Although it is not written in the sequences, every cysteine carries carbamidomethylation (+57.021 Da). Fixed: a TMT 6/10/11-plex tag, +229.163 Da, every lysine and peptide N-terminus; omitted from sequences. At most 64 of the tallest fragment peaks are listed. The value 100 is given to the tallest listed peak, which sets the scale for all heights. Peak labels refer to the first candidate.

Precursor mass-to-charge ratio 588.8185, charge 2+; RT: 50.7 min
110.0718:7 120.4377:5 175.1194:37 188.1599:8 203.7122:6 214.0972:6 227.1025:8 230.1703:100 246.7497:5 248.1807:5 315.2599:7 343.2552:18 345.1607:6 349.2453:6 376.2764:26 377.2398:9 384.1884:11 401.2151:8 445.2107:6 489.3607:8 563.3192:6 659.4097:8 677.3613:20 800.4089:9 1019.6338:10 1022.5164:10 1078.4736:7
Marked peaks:
  175.1194 y1+
  230.1703 whole tag
  349.2453 a1+
  377.2398 b1+
  384.1884 y3-NH3+
  401.2151 y3+
  563.3192 b2+
  677.3613 b3+
  800.4089 y6+
Sequence: FWNVPER
Chance of being right: 95%
PTMs: only the fixed ones | Chemical formula: C53[13C]4H82N13[15N]O13 | Error: -5.6 ppm | Bond coverage: 5 of 6 | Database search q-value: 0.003 | Protein: Complement C3a, tandem duplicate 3 (c3a.3, F1QX13) | Organism: Danio rerio | Measured neutral mass: 1175.622 Da | Order not fixed by the main ion series: P5-E6

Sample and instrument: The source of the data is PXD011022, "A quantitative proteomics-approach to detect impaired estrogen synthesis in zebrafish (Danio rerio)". Sample source (organism): Danio rerio. Sample details: material: liver; time: 21 days exposure. Protease used: trypsin. MS instrument: Q Exactive.